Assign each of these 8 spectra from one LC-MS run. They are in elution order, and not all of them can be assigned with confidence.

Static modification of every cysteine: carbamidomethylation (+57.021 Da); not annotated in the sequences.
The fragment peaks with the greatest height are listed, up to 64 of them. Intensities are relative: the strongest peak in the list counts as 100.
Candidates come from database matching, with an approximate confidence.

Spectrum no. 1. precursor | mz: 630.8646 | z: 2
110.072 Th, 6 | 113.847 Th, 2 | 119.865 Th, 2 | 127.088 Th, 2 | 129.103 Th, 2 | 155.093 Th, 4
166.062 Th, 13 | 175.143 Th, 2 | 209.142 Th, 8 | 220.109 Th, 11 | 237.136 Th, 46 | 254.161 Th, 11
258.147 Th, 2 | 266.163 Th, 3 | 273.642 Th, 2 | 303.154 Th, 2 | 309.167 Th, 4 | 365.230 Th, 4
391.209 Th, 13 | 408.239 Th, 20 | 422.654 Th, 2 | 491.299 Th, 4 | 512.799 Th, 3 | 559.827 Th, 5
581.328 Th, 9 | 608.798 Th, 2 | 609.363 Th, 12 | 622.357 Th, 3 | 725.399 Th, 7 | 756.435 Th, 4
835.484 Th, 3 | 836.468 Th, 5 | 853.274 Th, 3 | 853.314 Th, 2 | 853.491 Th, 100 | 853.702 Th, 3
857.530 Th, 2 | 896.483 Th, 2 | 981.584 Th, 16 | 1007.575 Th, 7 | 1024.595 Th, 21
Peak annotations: 110.072 -> imm H, 129.103 -> y1-18, 209.142 -> a2, 237.136 -> b2, 254.161 -> internal PR, 258.147 -> y2-18, 309.167 -> internal HK(carb), 391.209 -> b3-17, 408.239 -> b3, 512.799 -> y8^2+, 581.328 -> y9^2+, 622.357 -> p-17^2+, 756.435 -> y6, 835.484 -> y7-18, 836.468 -> y7-17, 853.491 -> y7, 1007.575 -> y8-17, 1024.595 -> y8
Assignment: VHK(carb)PPRVQEK
Conf.: 0.40

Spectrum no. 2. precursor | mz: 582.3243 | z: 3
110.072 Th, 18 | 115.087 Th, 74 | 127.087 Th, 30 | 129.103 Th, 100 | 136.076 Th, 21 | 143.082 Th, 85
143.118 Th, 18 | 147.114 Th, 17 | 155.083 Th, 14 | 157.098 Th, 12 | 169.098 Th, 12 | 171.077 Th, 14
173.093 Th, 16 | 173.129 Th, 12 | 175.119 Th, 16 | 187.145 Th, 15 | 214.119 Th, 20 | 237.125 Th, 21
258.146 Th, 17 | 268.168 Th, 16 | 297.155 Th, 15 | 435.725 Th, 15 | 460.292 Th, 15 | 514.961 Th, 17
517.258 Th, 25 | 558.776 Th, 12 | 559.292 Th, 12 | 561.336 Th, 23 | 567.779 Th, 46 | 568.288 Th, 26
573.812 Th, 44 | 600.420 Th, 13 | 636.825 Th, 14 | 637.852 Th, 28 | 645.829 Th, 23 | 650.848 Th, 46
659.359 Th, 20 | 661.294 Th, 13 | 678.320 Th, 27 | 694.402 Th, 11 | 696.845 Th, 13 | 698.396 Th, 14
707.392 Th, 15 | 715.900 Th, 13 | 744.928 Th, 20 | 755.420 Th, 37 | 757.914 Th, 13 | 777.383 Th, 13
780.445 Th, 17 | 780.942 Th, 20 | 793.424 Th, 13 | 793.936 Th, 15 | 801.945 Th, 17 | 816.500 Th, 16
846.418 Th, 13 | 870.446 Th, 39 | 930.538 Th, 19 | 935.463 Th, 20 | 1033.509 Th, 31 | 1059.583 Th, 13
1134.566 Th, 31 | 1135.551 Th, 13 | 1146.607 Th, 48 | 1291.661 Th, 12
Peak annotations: 115.087 -> a2, 129.103 -> y1-18, 143.082 -> b2, 147.114 -> y1, 214.119 -> b3, 297.155 -> b4-18, 573.812 -> y10^2+, 600.420 -> y5, 650.848 -> y11-17^2+, 659.359 -> y11^2+, 707.392 -> y12-17^2+, 715.900 -> y12^2+, 757.914 -> y13-17^2+, 793.424 -> y14-17^2+, 801.945 -> y14^2+, 816.500 -> y7, 930.538 -> y8, 1059.583 -> y9, 1146.607 -> y10
Assignment: AAATLK(carb)SENSEIRLAK
Conf.: 0.90
Precursor error: +1.8 ppm | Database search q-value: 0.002

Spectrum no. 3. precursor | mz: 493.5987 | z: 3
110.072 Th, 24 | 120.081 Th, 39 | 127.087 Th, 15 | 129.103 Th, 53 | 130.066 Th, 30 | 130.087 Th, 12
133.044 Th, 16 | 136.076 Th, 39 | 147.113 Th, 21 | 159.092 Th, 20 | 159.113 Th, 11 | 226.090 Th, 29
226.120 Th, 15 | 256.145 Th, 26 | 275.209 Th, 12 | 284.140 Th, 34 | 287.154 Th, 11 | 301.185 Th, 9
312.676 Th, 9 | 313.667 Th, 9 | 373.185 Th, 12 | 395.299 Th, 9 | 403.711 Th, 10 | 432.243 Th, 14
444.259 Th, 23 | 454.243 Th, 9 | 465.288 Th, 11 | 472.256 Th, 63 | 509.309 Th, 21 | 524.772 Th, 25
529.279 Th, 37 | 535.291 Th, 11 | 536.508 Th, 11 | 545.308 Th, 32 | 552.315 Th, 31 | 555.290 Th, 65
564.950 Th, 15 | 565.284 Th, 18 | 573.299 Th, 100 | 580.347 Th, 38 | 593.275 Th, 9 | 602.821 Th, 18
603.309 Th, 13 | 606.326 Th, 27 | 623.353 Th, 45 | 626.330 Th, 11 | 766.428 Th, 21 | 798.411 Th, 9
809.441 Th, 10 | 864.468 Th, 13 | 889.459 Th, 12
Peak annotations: 120.081 -> imm F, 129.103 -> y1-18, 130.087 -> y1-17, 147.113 -> y1, 159.092 -> imm W, 256.145 -> internal PW-28, 284.140 -> internal PW, 287.154 -> b5^2+, 301.185 -> y2-17, 373.185 -> b3, 444.259 -> a4, 454.243 -> b4-18, 465.288 -> y3, 472.256 -> b4, 535.291 -> y4-17, 545.308 -> a5, 552.315 -> y4, 555.290 -> b5-18, 573.299 -> b5, 606.326 -> y5-17, 623.353 -> y5, 809.441 -> y6, 889.459 -> y7-17
Assignment: RESVTPWASFK(carb)K
Conf.: 0.85
Precursor error: +4.4 ppm | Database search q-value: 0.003

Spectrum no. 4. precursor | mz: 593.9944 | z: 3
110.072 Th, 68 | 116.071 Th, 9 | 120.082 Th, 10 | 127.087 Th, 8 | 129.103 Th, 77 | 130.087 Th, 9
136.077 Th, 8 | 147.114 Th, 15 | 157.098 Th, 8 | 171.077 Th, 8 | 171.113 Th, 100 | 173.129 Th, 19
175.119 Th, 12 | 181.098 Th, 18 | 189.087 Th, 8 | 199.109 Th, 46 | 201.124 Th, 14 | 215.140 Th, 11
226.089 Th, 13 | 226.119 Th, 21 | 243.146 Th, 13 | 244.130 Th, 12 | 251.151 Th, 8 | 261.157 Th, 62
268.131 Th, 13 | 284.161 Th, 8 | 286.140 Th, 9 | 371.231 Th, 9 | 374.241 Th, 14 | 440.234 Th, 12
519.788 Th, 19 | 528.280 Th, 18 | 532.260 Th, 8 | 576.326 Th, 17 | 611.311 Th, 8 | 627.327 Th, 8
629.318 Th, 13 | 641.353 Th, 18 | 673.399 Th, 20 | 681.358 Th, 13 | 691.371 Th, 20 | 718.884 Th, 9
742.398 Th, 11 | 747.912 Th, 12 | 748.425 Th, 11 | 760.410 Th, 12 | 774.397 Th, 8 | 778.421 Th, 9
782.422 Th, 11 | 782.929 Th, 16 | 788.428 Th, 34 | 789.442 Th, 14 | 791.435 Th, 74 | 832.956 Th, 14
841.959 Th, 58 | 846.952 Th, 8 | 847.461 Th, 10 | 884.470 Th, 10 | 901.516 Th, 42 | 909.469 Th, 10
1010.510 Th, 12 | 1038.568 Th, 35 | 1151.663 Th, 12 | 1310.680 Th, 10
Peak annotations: 110.072 -> imm H, 129.103 -> y1-18, 130.087 -> y1-17, 147.114 -> y1, 171.077 -> internal TS-18, 171.113 -> a2, 173.129 -> internal SL-28, 181.098 -> b2-18, 189.087 -> internal TS, 199.109 -> b2, 201.124 -> internal SL, 215.140 -> internal LT, 243.146 -> y2-18, 244.130 -> y2-17, 251.151 -> internal LH, 261.157 -> y2, 268.131 -> b3-18, 286.140 -> b3, 374.241 -> y3, 440.234 -> b8^2+, 519.788 -> y9^2+, 576.326 -> y10^2+, 611.311 -> b6-18, 629.318 -> b6, 673.399 -> y6, 691.371 -> y12^2+, 742.398 -> b7, 747.912 -> y13^2+, 760.410 -> b14^2+, 782.422 -> y14-18^2+, 782.929 -> y14-17^2+, 788.428 -> y7, 791.435 -> y14^2+, 832.956 -> y15-18^2+, 841.959 -> y15^2+, 901.516 -> y8, 1038.568 -> y9, 1151.663 -> y10
Assignment: PTSLTELHLDGNKINK
Conf.: 0.99
Precursor error: +4.9 ppm | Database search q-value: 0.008

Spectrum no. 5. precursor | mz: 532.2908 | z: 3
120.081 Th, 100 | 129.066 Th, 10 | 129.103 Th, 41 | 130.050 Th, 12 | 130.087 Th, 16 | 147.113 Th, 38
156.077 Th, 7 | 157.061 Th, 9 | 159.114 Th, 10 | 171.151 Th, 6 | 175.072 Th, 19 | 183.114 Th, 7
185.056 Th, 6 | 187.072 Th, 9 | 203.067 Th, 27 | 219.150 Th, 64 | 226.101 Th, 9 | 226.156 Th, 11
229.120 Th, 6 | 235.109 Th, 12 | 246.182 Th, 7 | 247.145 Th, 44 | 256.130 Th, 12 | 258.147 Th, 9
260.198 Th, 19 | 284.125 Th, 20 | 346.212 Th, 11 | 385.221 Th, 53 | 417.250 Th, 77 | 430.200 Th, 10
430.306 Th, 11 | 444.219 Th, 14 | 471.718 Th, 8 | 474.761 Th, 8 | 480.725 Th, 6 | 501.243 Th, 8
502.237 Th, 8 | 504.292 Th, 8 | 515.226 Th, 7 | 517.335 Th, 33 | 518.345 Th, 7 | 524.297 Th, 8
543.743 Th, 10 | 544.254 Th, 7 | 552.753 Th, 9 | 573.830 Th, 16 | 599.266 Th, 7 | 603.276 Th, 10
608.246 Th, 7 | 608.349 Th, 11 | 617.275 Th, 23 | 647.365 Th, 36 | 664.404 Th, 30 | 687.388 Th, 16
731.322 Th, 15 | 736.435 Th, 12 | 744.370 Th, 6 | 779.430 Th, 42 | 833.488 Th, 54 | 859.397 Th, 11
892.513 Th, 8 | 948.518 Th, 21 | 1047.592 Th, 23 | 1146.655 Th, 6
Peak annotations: 120.081 -> imm F, 129.103 -> y1-18, 130.087 -> y1-17, 147.113 -> y1, 175.072 -> a2, 185.056 -> b2-18, 203.067 -> b2, 219.150 -> internal VF-28, 226.156 -> internal PK, 235.109 -> internal SF, 246.182 -> y2, 247.145 -> internal VF, 284.125 -> b3-18, 346.212 -> internal VFV, 417.250 -> y7^2+, 474.761 -> y8^2+, 524.297 -> y9^2+, 573.830 -> y10^2+, 608.349 -> y5, 647.365 -> y11^2+, 687.388 -> internal PKQSFV, 736.435 -> y6, 833.488 -> y7, 948.518 -> y8, 1047.592 -> y9, 1146.655 -> y10
Assignment: N(deam)SVFVVDPKQSFVK
Conf.: 0.90
Precursor error: +6.5 ppm

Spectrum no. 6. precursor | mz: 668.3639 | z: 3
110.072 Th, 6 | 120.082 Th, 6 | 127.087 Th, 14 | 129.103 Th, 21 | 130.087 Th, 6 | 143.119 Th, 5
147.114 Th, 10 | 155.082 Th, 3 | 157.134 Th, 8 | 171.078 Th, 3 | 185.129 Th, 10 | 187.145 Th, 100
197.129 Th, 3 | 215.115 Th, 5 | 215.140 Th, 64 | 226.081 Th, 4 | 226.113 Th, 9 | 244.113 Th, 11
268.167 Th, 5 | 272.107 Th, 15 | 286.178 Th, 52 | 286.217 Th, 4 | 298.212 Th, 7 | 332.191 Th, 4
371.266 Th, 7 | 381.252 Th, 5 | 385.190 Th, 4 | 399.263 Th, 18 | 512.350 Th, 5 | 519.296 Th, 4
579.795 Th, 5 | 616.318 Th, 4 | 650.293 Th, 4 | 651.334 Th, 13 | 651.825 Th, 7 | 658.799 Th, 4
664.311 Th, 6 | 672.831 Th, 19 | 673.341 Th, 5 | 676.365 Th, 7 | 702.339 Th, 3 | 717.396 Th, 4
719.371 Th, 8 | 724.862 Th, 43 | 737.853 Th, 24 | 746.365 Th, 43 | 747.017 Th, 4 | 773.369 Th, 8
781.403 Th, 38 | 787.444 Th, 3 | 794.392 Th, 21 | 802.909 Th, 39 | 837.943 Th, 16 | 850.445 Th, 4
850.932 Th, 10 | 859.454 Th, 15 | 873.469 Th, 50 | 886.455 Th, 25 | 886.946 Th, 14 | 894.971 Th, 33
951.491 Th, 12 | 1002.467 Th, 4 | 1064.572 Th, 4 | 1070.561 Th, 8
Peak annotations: 120.082 -> imm F, 129.103 -> y1-18, 130.087 -> y1-17, 147.114 -> y1, 157.134 -> internal LA-28, 185.129 -> internal LA, 187.145 -> a2, 197.129 -> b2-18, 215.140 -> b2, 268.167 -> b3-18, 286.178 -> b3, 298.212 -> internal LAL, 371.266 -> a4, 381.252 -> b4-18, 399.263 -> b4, 512.350 -> b5, 519.296 -> y5, 579.795 -> y11^2+, 664.311 -> y13-17^2+, 672.831 -> y13^2+, 702.339 -> y7-17, 719.371 -> y7, 737.853 -> y14-17^2+, 746.365 -> y14^2+, 794.392 -> y15-17^2+, 802.909 -> y15^2+, 850.445 -> y16-18^2+, 850.932 -> y16-17^2+, 859.454 -> y16^2+, 886.455 -> y17-17^2+, 894.971 -> y17^2+
Assignment: TLALLFADRPADAEGSGK(carb)K
Conf.: 0.60

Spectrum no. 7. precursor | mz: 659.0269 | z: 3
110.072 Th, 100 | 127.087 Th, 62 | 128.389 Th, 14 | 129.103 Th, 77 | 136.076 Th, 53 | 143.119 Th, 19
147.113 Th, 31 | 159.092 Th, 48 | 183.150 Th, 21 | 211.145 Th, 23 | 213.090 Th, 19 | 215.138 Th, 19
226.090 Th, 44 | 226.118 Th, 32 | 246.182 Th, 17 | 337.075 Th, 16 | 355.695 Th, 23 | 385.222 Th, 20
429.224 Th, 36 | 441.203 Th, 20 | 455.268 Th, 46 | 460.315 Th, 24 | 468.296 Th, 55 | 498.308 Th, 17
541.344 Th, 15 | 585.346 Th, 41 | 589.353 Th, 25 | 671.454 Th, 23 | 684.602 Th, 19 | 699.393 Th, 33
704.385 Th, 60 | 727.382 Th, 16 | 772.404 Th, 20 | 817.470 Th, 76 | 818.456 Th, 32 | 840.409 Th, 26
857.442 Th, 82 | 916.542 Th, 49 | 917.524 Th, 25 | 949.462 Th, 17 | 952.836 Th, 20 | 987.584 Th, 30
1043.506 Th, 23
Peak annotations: 127.087 -> b2-18^2+, 129.103 -> y1-18, 147.113 -> y1, 246.182 -> y2, 355.695 -> b6-18^2+, 385.222 -> b3, 429.224 -> b7^2+, 460.315 -> y4, 498.308 -> b4, 589.353 -> y5, 704.385 -> y6, 817.470 -> y7, 840.409 -> b7-17, 857.442 -> b7, 916.542 -> y8, 987.584 -> y9
Assignment: (carb)-VKNLTEEMAVLDETIVK
Conf.: 0.55
Other contenders: VK(carb)NLTEEMAVLDETIVK, 0.30
Too few site-determining ions to place the modification firmly.

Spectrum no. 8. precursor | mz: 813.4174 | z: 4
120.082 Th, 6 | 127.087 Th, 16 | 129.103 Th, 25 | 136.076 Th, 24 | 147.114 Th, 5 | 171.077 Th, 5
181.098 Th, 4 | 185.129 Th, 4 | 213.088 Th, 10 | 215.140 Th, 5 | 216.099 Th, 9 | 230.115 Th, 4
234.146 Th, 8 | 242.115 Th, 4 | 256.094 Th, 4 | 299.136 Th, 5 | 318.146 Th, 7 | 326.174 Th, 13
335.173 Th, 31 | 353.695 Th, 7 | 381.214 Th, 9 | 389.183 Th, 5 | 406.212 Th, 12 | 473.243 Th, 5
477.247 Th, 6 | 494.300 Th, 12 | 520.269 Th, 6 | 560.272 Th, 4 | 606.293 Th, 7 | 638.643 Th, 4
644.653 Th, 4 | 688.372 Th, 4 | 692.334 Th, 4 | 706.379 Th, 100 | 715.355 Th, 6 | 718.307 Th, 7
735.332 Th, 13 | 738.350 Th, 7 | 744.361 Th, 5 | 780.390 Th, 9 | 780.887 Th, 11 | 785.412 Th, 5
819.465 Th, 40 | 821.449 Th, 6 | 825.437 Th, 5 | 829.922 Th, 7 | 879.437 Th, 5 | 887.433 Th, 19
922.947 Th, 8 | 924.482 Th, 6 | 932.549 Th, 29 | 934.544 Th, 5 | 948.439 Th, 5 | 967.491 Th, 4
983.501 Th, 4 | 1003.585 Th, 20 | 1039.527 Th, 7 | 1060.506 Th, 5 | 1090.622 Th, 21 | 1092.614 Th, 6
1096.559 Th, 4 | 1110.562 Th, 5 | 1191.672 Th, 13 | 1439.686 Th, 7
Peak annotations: 120.082 -> imm F, 129.103 -> y1-18, 136.076 -> imm Y, 147.114 -> y1, 185.129 -> internal AL, 213.088 -> internal PD, 216.099 -> internal SQ, 230.115 -> internal QT, 234.146 -> y2, 318.146 -> b2-17, 326.174 -> internal PDI, 335.173 -> b2, 353.695 -> y6^2+, 381.214 -> y3, 389.183 -> b3-17, 406.212 -> b3, 473.243 -> internal PDLF, 477.247 -> b4, 494.300 -> y4, 560.272 -> internal PDLFS, 606.293 -> b5, 644.653 -> b17^3+, 688.372 -> y6-18, 706.379 -> y6, 718.307 -> b6-17, 735.332 -> b6, 780.390 -> b13^2+, 780.887 -> b13^2+ isotope, 819.465 -> y7, 829.922 -> b14^2+, 887.433 -> b15^2+, 922.947 -> b16^2+, 932.549 -> y8, 1003.585 -> y9, 1060.506 -> b9, 1090.622 -> y10, 1191.672 -> y11
Assignment: YK(carb)AAEEPDIKELEVDASQTSALLPDLFSK
Conf.: 0.55
Other contenders: (carb)-YKAAEEPDIKELEVDASQTSALLPDLFSK, 0.35
Too few site-determining ions to place the modification firmly.

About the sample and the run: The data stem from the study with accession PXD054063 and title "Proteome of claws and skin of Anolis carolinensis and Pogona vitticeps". Organisms in this study: Anolis carolinensis and Pogona vitticeps. The study tests whether genes linked to claws (hair keratin homologs and epidermal differentiation complex genes EDYM1 and EDCCs) are expressed as proteins in lizard claws. Claws or claw-bearing toes and skin of the green anole and bearded dragon were compared by shotgun proteomics. Tissue lysed in urea/thiourea/CHAPSO/DTT at 70 °C, homogenized, reduced, alkylated, SP3 bead cleanup, trypsin/LysC digestion, SPE; nano-LC Ultimate 3000 with Orbitrap Exploris 480 and FAIMS. Sample details: material: back skin. The protein sample was treated with trypsin for digestion. How were the spectra acquired? On Orbitrap Exploris 480, using HCD.